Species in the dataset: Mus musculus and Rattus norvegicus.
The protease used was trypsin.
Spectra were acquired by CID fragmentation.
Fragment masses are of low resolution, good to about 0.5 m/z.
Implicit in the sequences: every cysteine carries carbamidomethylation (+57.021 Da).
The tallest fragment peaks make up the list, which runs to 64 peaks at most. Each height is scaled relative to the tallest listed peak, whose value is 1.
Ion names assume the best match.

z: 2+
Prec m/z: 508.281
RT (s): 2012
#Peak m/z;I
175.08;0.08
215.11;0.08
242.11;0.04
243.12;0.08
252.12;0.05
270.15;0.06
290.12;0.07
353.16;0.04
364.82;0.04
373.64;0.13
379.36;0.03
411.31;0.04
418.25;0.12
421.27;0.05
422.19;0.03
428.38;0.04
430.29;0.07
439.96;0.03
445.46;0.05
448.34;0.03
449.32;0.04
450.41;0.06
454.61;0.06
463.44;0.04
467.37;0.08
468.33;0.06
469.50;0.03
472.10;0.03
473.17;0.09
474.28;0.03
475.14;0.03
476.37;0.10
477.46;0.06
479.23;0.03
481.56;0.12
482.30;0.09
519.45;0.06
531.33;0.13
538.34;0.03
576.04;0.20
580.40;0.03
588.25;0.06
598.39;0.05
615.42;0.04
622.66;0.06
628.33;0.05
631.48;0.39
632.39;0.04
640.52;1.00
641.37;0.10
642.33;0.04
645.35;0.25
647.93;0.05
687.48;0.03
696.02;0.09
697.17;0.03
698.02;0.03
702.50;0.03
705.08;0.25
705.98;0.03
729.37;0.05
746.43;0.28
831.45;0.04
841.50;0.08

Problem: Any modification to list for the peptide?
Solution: Yes. Reportable: formylation on the N-terminus.

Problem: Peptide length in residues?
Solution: 8 residues in total.

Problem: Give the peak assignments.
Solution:
175.08  y1+
290.12  y2+
418.25  y3+
531.33  y4+
645.35  y5+
746.43  y6+
373.64  y6++
270.15  b2+
598.39  b5+
841.50  b7+
628.33  y5-NH3+
729.37  y6-NH3+
252.12  b2-H2O+
353.16  b3-H2O+
580.40  b5-H2O+
242.11  a2+

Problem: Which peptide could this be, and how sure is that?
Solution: [+27.9949]-QLTNLKDR
Match confidence: probable

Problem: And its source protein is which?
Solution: ERC protein 2 (Erc2, Q6PH08, Mus musculus), residues 561 to 568 (not unique: other genes encoding it, 2).